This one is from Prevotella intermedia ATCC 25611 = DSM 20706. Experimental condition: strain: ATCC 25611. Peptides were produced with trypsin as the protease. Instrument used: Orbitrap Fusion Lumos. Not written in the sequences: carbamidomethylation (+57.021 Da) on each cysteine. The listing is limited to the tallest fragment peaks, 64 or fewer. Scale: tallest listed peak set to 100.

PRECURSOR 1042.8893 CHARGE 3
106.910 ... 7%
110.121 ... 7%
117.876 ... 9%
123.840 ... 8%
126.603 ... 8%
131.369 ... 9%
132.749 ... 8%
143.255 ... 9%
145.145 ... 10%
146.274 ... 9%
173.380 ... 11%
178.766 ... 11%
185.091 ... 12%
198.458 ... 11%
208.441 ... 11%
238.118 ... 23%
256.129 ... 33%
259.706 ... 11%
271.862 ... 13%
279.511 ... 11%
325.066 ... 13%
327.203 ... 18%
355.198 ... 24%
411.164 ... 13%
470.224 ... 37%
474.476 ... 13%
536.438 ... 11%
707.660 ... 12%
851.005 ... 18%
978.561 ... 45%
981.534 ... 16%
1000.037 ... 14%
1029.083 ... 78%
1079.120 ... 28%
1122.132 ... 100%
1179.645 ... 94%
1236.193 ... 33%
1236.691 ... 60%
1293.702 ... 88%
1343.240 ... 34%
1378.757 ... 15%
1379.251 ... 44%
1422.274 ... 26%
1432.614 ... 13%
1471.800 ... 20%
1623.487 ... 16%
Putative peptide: GEPSAVDIDSVTGQAFINLAQAVVTVVNRR (confidence 90%)
Modifications: none
Monoisotopic mass: 3125.6469 Da
Precursor error: -0.3 ppm
Explained intensity: 65%
Backbone bonds with an ion: 9 of 29
Measured neutral mass: 3125.646 Da
Residues the ladder does not order: G1-P3, S10-V11, G13-R30
Assignments:
1122.132 y21++
1179.645 y22++
1293.702 y24++
1029.083 y19++
1236.691 y23++ isotope
978.561 y18++
1379.251 y26++ isotope
470.224 int. PSAVD
1343.240 y25++
256.129 a3
1236.193 y23++
1422.274 y27++
355.198 int. PSAV
1378.757 y26++
185.091 int. PS